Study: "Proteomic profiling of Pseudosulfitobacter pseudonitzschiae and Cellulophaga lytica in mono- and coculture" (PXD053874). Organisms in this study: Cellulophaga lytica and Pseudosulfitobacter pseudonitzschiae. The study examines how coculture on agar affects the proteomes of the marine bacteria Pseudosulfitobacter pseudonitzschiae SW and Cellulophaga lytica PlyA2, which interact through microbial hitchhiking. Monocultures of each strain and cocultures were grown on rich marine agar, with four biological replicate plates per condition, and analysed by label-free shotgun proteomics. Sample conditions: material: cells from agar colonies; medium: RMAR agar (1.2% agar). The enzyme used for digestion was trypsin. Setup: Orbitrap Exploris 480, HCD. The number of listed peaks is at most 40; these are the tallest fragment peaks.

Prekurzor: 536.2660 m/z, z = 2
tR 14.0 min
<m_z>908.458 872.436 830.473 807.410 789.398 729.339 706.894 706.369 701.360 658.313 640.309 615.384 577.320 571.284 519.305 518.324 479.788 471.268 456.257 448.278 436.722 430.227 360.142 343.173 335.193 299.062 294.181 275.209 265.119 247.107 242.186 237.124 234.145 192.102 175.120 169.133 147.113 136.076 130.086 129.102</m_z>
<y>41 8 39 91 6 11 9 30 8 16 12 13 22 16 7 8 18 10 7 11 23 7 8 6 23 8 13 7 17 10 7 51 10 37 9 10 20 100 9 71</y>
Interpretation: YTTEEITSK (99%)
Modifications: none | Calculated mass: 1070.5132 Da | Mass error: +4.0 ppm | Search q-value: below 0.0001 | Source protein: Putative pterin-4-alpha-carbinolamine dehydratase (Celly_0291, F0RHL7) | Species: Cellulophaga lytica | Observed mass: 1070.517 Da
Ions assigned:
m/z 129.10: y1-H2O
m/z 130.09: y1-NH3
m/z 136.08: Imm-Y
m/z 147.11: y1
m/z 234.15: y2
m/z 237.12: a2
m/z 247.11: b2-H2O
m/z 265.12: b2
m/z 335.19: y3
m/z 360.14: TEE internal
m/z 448.28: y4
m/z 577.32: y5
m/z 706.37: y6
m/z 789.40: y7-H2O
m/z 807.41: y7
m/z 908.46: y8